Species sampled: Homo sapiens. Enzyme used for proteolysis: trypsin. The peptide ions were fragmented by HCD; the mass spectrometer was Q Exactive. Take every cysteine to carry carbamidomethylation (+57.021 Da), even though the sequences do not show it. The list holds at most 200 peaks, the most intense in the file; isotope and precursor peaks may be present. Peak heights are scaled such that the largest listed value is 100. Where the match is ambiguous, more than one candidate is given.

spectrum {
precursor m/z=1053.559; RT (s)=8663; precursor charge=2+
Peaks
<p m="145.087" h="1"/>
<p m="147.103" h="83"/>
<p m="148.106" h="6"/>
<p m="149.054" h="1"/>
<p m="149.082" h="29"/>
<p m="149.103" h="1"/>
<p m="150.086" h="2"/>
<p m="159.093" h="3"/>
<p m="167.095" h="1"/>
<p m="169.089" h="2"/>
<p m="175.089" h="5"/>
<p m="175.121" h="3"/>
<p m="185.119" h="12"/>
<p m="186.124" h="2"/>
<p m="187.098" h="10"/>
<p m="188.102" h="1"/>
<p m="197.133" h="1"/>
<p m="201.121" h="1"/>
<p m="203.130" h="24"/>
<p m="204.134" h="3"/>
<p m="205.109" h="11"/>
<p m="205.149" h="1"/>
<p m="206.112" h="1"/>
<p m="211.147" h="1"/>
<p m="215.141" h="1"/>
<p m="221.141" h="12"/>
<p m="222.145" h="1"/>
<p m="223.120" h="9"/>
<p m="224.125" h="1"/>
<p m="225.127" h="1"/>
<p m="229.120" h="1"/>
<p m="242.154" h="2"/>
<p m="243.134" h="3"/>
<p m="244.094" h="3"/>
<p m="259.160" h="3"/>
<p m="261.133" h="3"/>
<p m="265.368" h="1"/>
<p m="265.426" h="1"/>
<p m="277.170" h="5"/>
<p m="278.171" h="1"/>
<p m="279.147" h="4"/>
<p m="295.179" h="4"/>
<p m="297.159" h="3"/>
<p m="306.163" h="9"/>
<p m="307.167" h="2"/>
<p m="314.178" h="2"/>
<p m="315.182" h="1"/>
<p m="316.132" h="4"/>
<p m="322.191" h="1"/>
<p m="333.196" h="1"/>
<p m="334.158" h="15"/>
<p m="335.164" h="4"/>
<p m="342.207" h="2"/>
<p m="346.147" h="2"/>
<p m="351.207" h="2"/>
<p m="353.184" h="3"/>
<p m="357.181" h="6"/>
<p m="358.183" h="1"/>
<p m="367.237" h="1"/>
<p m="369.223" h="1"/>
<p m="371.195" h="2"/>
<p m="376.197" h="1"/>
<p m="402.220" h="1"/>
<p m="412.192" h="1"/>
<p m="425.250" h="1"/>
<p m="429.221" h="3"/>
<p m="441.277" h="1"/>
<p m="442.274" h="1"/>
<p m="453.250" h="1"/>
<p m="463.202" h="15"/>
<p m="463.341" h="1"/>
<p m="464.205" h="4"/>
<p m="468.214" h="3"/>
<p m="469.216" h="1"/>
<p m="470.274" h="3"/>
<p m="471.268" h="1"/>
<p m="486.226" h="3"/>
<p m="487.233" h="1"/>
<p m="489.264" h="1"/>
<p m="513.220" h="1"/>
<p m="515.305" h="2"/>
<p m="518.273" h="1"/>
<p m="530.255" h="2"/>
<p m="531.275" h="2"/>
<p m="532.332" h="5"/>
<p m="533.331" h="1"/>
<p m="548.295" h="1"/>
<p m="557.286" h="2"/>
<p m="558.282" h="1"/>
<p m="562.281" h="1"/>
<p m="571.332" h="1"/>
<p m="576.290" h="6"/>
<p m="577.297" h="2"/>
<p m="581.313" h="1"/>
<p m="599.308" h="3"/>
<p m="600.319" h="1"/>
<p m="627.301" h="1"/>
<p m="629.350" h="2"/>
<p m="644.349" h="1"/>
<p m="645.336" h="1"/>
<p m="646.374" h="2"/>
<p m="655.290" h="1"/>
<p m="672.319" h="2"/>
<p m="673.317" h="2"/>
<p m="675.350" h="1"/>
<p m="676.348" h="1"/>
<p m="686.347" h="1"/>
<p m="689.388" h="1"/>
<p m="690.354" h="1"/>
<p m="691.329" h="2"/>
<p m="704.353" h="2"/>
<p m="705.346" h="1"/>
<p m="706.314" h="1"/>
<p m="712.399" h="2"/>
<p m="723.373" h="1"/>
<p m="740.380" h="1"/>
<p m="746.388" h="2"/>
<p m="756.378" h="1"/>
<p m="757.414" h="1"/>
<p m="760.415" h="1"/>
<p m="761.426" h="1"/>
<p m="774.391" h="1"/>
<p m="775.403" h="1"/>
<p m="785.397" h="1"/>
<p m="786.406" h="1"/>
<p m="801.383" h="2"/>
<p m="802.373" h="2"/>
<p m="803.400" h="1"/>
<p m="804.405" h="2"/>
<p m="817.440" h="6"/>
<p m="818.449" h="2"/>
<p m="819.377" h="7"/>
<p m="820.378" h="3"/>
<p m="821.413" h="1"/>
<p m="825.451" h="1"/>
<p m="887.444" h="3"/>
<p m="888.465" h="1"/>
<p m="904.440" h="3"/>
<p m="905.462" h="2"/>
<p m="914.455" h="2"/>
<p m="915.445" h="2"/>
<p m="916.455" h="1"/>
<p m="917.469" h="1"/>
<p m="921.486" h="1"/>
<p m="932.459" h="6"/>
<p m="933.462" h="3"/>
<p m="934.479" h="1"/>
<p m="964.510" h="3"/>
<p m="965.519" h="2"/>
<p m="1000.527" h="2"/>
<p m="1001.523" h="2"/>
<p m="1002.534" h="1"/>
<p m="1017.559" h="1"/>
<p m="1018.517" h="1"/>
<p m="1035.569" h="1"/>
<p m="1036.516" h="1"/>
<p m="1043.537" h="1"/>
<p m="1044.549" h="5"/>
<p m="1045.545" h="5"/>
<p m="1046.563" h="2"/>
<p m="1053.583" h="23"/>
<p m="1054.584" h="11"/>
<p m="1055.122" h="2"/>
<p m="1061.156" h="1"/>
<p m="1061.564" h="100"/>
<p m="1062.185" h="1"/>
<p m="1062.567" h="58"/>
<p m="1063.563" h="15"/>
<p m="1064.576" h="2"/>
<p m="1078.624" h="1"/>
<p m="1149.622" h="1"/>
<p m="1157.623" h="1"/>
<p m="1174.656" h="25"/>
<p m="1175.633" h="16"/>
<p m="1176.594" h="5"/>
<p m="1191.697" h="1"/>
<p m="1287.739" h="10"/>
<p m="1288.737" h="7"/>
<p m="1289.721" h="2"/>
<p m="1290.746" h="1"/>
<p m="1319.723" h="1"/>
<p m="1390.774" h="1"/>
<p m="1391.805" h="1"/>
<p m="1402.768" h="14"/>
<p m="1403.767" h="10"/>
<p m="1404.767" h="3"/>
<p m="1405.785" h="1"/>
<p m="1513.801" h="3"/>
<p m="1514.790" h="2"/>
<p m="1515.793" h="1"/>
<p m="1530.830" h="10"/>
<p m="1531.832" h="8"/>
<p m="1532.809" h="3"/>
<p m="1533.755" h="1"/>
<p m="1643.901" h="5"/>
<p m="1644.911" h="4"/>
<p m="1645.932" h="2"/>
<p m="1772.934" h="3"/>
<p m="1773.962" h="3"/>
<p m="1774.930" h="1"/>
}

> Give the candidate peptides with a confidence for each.
FWELQDIIPFGNNPIFR
Match probability: 0.99

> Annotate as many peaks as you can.
175.121 y1 +R
322.191 y2 +F
532.332 y4 +PI
646.374 y5 +N
760.415 y6 +N
817.440 y7 +G
964.510 y8 +F
1061.564 y9 +P
1174.656 y10 +I
1287.739 y11 +I
1402.768 y12 +D
1530.830 y13 +Q
1643.901 y14 +L
1772.934 y15 +E
334.158 b2 +FW
463.202 b3 +E
576.290 b4 +L
704.353 b5 +Q
819.377 b6 +D
932.459 b7 +I
1045.545 b8 +I
515.305 y4-NH3
629.350 y5-NH3
1157.623 y10-NH3
1513.801 y13-NH3
757.414 y13-NH3 2+
558.282 b4-H2O
686.347 b5-H2O
914.455 b7-H2O
915.445 b7-NH3
306.163 a2
548.295 a4
676.348 a5
1044.549 p-H2O 2+
211.147 int(IP)
229.120 int(DI)
242.154 int(LQ)
244.094 int(QD)
316.132 int(WE)
342.207 int(DII)
353.184 int(ELQ-H2O)
357.181 int(LQD)
371.195 int(ELQ)
429.221 int(WEL)
486.226 int(ELQD)
159.093 imm W
307.167 a2 isotope
335.164 b2 isotope
358.183 int(LQD) isotope
464.205 b3 isotope
487.233 int(ELQD) isotope
533.331 y4 isotope
577.297 b4 isotope
818.449 y7 isotope
820.378 b6 isotope
916.455 b7-NH3 isotope
933.462 b7 isotope
965.519 y8 isotope
1062.567 y9 isotope
1063.563 y9 2nd isotope
1288.737 y11 isotope
1403.767 y12 isotope
1404.767 y12 2nd isotope
1531.832 y13 isotope
1644.911 y14 isotope

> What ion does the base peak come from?
The ion at m/z 1061.564 is y9, corresponding to the last 9 residues (PFGNNPIFR), charge 1+.

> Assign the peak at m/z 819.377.
Ion b6 is the peak at m/z 819.377: the first 6 residues (FWELQD), charge 1+.

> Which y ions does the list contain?
y1, y2, y4, y5, y6, y7, y8, y9, y10, y11, y12, y13, y14 and y15.

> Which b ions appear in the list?
b2, b3, b4, b5, b6, b7 and b8.